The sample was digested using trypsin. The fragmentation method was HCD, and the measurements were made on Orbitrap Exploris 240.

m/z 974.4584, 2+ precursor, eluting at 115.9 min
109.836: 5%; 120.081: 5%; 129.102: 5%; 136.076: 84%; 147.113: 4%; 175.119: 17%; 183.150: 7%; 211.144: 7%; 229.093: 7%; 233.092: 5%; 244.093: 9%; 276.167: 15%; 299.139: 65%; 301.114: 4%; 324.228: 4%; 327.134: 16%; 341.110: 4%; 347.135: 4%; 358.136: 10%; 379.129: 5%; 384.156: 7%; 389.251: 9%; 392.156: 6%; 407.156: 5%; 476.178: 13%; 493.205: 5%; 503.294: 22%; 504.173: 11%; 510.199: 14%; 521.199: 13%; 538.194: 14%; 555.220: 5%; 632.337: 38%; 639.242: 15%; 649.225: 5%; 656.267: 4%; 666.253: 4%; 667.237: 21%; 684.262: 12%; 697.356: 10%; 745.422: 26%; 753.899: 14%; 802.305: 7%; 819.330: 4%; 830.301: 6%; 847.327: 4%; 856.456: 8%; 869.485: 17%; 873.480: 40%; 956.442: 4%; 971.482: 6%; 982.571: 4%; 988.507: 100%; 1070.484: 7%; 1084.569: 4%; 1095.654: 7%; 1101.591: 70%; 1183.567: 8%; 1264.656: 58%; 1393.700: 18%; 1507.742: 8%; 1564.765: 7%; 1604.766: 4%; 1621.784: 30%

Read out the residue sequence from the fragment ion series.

Precursor: m/z 974.4584; charge: 2+; neutral mass: 1946.902 Da.

y-ion series, C-terminus onward, starting at 19.018 (water plus a proton):
y1 175.119: +156.101 = R
y2 276.167: +101.048 = T
y3 389.251: +113.084 = L/I
y4 503.294: +114.043 = N
y5 632.337: +129.043 = E
y6 745.422: +113.085 = L/I
y7 873.480: +128.058 = Q
y8 988.507: +115.027 = D
y9 1101.591: +113.084 = L/I
y10 1264.656: +163.065 = Y
y11 1393.700: +129.044 = E
y12 1507.742: +114.042 = N
y13 1564.765: +57.023 = G
y14 1621.784: +57.019 = G
Interval from the last y ion to the full peptide (MH+): 326.13 = a mass that would fit Y + Y

For the b series, read from the N-terminus and start from a proton (1.007):
b2 327.134: +326.127 = a mass that would fit Y + Y
b3 384.156: +57.022 = G
b5 555.220: +171.064 = maybe G + N; order not shown
b6 684.262: +129.042 = E
b7 847.327: +163.065 = Y

These singly charged ions give only part of the sequence: [326.127 Da]GGNEYLDQLENLTR. L = Leu or Ile.

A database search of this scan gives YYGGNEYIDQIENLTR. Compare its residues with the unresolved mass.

Gap 326.127 -> YY (326.127)
Calculated mass 1946.901 Da; observed 1946.902 Da.

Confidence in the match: near certain, 99%
Fragment assignments: 136.076: imm Y; 175.119: y(1); 229.093: int GGN; 244.093: int NE; 276.167: y(2); 299.139: a(2); 301.114: int GNE; 327.134: b(2); 358.136: int GGNE; 384.156: b(3); 389.251: y(3); 392.156: int YGGN; 407.156: int NEY; 503.294: y(4); 538.194: b(5)-NH3; 555.220: b(5); 632.337: y(5); 656.267: a(6); 666.253: b(6)-H2O; 667.237: b(6)-NH3; 684.262: b(6); 697.356: y(11)^2+; 745.422: y(6); 819.330: a(7); 830.301: b(7)-NH3; 847.327: b(7); 856.456: y(7)-NH3; 873.480: y(7); 971.482: y(8)-NH3; 988.507: y(8); 1084.569: y(9)-NH3; 1101.591: y(9); 1264.656: y(10); 1393.700: y(11); 1507.742: y(12); 1564.765: y(13); 1604.766: y(14)-NH3; 1621.784: y(14)